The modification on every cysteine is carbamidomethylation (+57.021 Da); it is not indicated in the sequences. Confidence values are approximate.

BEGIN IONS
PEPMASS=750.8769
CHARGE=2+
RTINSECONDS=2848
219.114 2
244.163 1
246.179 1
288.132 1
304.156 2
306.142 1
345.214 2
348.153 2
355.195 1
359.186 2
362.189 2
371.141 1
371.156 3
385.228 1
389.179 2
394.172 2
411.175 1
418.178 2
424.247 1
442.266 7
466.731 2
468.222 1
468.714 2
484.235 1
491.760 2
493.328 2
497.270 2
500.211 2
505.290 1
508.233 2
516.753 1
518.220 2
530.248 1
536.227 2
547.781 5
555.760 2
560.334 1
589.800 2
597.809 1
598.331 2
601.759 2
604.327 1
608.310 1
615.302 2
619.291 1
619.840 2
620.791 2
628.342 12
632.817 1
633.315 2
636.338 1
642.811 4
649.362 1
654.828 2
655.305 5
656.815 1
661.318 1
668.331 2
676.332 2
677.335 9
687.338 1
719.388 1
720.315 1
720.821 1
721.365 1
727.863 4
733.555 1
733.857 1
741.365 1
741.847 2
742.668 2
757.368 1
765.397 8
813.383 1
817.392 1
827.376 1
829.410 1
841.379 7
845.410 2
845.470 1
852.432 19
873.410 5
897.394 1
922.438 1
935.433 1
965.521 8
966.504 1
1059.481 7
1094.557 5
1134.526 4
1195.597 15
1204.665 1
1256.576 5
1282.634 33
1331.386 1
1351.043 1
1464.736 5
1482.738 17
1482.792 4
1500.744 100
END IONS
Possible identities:
1. FASTELSHWPTPK (99%)
Modifications: none
Molecular formula: C70H101N17O20
Precursor mass error: -1.1 ppm
Cleavages seen: 11 of 12
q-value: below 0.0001
Measured neutral mass: 1499.739 Da
Residues whose order the peaks leave open: P12-K13
Peaks accounted for:
- precursor, 1500.744
- y11, 1282.634
- y7, 852.432
- y10, 1195.597
- y5, 628.342
- y12²⁺, 677.335
- y6, 765.397
- y8, 965.521
- b9, 1059.481
- y4, 442.266
- y9, 1094.557
- y9²⁺, 547.781
- b8, 873.410
- b4-H2O, 389.179
- a8, 845.410
- b5-H2O, 518.220
- y11-NH3²⁺, 633.315
- b5, 536.227
- y12-H2O²⁺, 668.331
- y3, 345.214
- b2, 219.114
- y10-NH3²⁺, 589.800
- y4-H2O, 424.247
- b3-H2O, 288.132
- int. SHW, 411.175
- b9²⁺, 530.248
- b3, 306.142
- y2, 244.163
- y11-H2O²⁺, 632.817

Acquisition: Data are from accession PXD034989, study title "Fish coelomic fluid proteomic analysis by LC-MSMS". Proteolysis was carried out with trypsin. The peptides were measured on timsTOF Pro.